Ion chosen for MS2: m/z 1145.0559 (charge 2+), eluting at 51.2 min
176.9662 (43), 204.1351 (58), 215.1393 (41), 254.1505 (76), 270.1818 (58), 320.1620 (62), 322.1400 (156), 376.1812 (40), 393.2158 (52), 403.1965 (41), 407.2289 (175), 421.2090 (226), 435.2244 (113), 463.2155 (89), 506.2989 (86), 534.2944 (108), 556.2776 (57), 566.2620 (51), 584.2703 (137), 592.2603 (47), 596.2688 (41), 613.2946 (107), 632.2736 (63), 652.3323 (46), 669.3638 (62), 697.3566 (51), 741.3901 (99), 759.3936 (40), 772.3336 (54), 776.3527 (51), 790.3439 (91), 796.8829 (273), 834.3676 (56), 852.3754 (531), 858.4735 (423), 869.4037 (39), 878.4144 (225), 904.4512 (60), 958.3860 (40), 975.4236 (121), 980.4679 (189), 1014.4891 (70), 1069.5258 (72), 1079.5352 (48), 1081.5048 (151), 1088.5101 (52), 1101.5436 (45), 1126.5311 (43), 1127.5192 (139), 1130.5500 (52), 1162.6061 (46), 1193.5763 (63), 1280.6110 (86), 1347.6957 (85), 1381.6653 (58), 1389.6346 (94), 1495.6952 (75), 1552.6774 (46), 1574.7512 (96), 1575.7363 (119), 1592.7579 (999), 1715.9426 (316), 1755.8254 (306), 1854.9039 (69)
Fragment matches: y2 204.1351, y4 376.1812, y5 463.2155, y6 592.2603, y8 852.3754, y9 980.4679, y10 1079.5352, y11 1193.5763, y12 1280.6110, y13 1381.6653, y14 1495.6952, y15 1592.7579, y15++ 796.8829, y16 1755.8254, y16++ 878.4144, y17 1854.9039, y20++ 1088.5101, b2 215.1393, b4 435.2244, b5 534.2944, b6 697.3566, y8-H2O 834.3676, y15-H2O 1574.7512, y15-NH3 1575.7363, y16-H2O++ 869.4037, b3-H2O 254.1505, b14-NH3++ 759.3936, a4 407.2289, a5 506.2989, a6 669.3638, int. GYV 320.1620, int. TGY 322.1400, int. TGYV 421.2090, int. PNTSNV 613.2946
Peptide call: ITGYVYPNTSNVKPYESGN[+0.9840]GK
Reliability: good, 90%
Molecular formula: C102H153N25O35
Theoretical neutral mass: 2288.0961 Da
Explained intensity: 64%
Bonds covered: 16 of 20
Protein match: Uncharacterized protein (PBR_0667, D8DZR0)
Organism: Segatella baroniae
Measured neutral mass: 2288.097 Da

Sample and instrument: Organism: Segatella baroniae B14. Experimental condition: strain: B14; material: cells; medium: M2-B. The protease here was trypsin. Fragmentation: HCD; instrument: Q Exactive HF.